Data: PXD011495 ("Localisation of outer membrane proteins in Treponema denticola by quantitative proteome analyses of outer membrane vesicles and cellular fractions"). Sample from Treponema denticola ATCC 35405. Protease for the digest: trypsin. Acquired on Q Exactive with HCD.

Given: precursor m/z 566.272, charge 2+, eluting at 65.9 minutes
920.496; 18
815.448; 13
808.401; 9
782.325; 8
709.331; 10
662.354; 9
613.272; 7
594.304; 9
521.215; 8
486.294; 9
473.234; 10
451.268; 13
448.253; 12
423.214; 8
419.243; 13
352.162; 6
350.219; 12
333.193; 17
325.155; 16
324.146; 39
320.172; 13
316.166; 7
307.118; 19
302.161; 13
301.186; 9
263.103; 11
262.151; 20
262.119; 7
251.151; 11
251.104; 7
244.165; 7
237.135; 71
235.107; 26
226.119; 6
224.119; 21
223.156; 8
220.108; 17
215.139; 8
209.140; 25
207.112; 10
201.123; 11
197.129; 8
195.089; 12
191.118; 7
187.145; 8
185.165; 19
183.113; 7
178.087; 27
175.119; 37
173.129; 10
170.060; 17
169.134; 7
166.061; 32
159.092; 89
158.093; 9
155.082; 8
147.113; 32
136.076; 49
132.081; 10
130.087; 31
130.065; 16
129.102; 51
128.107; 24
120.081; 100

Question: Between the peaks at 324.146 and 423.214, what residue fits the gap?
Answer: A difference of 99.068 is observed; it matches valine (V), residue mass 99.068.

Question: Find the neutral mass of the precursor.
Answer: A neutral mass of 1130.529 Da follows from (m/z − 1.00728) × 2.

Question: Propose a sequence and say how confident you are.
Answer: WHVDFNWK - near certain

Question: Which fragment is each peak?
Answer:
- y1+, 147.113
- y2+, 333.193
- y4+, 594.304
- y5+, 709.331
- y6+, 808.401
- y7++, 473.234
- b2+, 324.146
- b3+, 423.214
- y1-H2O+, 129.102
- y1-NH3+, 130.087
- y2-NH3+, 316.166
- b6-NH3+, 782.325
- int(HVD), 352.162
- immonium F, 120.081
- immonium W, 159.092

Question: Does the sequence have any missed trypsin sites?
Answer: There are none.